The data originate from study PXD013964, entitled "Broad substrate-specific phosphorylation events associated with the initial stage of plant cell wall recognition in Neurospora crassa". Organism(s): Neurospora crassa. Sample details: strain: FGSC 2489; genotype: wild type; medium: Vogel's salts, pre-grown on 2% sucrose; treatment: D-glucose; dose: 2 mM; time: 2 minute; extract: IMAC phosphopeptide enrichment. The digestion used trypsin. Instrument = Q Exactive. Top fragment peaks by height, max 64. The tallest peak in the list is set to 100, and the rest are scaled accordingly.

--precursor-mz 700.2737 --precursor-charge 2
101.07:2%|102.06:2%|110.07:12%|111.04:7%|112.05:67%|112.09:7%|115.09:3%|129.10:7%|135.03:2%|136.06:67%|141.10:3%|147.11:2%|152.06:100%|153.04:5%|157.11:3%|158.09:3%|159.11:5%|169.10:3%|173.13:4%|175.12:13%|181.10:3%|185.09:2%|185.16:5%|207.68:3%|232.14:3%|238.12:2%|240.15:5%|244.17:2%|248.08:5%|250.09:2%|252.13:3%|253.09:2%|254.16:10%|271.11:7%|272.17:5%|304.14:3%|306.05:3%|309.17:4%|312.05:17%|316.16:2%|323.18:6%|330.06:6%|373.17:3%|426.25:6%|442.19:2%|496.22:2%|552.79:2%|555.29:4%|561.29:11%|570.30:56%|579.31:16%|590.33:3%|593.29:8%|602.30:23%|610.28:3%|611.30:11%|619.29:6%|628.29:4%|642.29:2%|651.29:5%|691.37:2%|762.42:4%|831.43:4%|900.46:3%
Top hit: RM(ox)S(ph)S(ph)ATGSLTGR (fairly high)
Modified residues: oxidation on M2, phosphorylation on S3 and phosphorylation on S4; Calculated mass: 1398.5364 Da; Share of listed intensity explained: 10%; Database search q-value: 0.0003; From protein: Homeobox domain-containing protein (NCU03070, V5IPF0)
Fragment ions: imm(R-NH3) 112.09 | y1-H2O 157.11 | y1-NH3 158.09 | y1 175.12 | y2 232.14 | b2-CH4SO 240.15 | b2 304.14 | y3-NH3 316.16 | b3-H3PO4 373.17 | y6 590.33 | p-H3PO4 2+ 651.29 | y7 691.37 | y8 762.42 | y9-H3PO4 831.43